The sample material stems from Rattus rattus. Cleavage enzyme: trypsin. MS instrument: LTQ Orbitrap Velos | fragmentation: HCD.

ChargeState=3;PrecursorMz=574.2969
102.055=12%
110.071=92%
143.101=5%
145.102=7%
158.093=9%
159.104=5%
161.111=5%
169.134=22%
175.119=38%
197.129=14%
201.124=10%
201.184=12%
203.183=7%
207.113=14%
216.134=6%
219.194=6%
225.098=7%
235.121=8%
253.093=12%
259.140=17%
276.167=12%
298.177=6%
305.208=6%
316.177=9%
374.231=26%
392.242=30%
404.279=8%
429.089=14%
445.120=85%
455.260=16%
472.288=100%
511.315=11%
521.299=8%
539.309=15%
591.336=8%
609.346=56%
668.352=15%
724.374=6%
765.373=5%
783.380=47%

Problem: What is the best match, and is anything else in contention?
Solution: (itraq8)-SFEDLTDHPVTR [near certain, 99%]

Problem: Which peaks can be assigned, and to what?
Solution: 102.055: immonium E; 110.071: immonium H; 158.093: y1-NH3; 169.134: int PV-CO; 175.119: y1; 197.129: int PV; 201.124: int VT; 225.098: int DH-CO; 235.121: int HP; 253.093: int DH; 259.140: y2-NH3; 276.167: y2; 298.177: int PVT; 305.208: cleaved tag; 392.242: b1; 455.260: y4-NH3; 472.288: y4; 511.315: a2; 521.299: b2-H2O; 539.309: b2; 591.336: y5-H2O; 609.346: y5; 668.352: b3; 724.374: y6; 765.373: b4-H2O; 783.380: b4

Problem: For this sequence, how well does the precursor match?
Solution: The m/z should be 574.2984 in theory, so the error is -2.7 ppm.

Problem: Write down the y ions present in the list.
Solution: y1, y2, y4, y5 and y6.